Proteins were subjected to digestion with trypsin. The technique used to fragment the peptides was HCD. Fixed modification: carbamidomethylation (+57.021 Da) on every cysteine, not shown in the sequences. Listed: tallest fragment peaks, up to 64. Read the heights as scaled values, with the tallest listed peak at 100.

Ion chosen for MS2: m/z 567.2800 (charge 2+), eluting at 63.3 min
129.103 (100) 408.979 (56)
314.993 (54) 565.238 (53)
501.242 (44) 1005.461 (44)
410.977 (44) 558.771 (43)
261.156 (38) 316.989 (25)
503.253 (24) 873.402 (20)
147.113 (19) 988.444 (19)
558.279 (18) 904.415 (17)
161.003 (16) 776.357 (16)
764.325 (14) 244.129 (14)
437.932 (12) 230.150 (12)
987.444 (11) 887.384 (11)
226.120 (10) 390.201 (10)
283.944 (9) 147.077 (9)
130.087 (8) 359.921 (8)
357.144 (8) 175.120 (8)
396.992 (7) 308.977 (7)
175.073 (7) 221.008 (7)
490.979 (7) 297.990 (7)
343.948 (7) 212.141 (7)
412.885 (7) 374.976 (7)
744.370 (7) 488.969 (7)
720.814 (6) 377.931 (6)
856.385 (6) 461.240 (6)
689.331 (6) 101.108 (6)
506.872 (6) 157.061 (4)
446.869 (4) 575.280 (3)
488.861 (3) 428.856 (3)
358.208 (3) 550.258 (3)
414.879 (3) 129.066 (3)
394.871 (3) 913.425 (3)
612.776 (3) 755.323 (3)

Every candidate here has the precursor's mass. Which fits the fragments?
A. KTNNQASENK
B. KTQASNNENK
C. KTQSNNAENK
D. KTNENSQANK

KTQSNNAENK (C). Totals of matched b and y ions: 9 for A, 11 for B, 14 for C and 7 for D.

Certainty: 0.90
Peak identities:
129.103	y1-H2O
1005.461	y9
558.771	parent-NH3++
261.156	y2
873.402	b8
147.113	y1
988.444	y9-NH3
558.279	parent-H2O++
904.415	y8
776.357	y7
244.129	y2-NH3
230.150	b2
987.444	b9
887.384	y8-NH3
390.201	y3
130.087	y1-NH3
212.141	b2-H2O
744.370	b7
856.385	b8-NH3
461.240	y4
689.331	y6
101.108	a1
575.280	y5
358.208	b3